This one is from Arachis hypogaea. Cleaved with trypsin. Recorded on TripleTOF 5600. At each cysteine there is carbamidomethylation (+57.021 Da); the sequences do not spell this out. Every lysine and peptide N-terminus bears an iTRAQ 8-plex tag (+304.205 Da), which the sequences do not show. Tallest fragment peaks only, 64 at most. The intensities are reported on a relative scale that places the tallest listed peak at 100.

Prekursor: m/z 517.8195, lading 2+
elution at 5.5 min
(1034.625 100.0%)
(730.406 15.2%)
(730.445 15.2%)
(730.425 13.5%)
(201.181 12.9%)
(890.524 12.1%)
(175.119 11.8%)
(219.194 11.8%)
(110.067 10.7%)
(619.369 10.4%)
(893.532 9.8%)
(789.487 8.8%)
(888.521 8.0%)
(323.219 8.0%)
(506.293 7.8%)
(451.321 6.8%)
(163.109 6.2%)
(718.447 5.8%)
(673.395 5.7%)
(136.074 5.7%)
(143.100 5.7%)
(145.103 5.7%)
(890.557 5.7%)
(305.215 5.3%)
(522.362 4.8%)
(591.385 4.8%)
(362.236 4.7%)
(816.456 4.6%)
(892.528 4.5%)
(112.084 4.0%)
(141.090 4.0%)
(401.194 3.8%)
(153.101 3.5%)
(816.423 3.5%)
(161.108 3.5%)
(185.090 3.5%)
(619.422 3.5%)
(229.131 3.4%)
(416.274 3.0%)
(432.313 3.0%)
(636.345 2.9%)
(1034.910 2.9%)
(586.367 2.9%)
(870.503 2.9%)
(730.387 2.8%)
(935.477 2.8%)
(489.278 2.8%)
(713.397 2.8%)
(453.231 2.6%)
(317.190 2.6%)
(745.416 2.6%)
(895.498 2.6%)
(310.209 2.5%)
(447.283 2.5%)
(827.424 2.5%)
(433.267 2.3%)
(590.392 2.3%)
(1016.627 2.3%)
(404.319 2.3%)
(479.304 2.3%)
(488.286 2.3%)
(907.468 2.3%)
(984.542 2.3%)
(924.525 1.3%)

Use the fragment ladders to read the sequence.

For precursor m/z 517.8195 and charge 2+: neutral mass 1033.624 Da.

The y-ion series, read from the C-terminus, with a start of 19.018 (water plus a proton):
y1 175.119: +156.101 = R
y3 317.190: +142.071 = a gap consistent with A + A
y ion 586.367: +269.177 = maybe L/I + R; order not shown
y ion 673.395: +87.028 = S
Intact peptide (MH+) less the final y ion: 361.24 = G with the terminal +304.21

b ions: N-terminus first, starting mass one proton (1.007):
b1 362.236: +361.229 = G with the terminal +304.21
b3 506.293: +144.057 = maybe G + S; order not shown
b4 619.369: +113.076 = L/I
b5 718.447: +99.078 = V
b6 789.487: +71.040 = A
MH+ less water exceeds the last b ion by 227.13, corresponding to maybe A + R, or L/I + N, or Q + V; order not shown

Joining the ladders at b 506.293 and y 586.367: 57.02 = G
Joining the ladders at b 789.487 and y 175.119: 71.03 = A

GSGIVAAR matches; calculated mass 1033.619 Da. The steps do not tell L from I, so the letters chosen there are not shown by the ladders.

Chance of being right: 0.99
Fragment ions:
| m/z | ion |
|---|---|
| 175.12 | y1 |
| 229.13 | y2-17 |
| 305.22 | cleaved tag |
| 317.19 | y3 |
| 362.24 | b1 |
| 488.29 | b3-18 |
| 506.29 | b3 |
| 586.37 | y6 |
| 619.37 | b4 |
| 673.40 | y7 |
| 718.45 | b5 |
| 789.49 | b6 |
| 1034.63 | parent |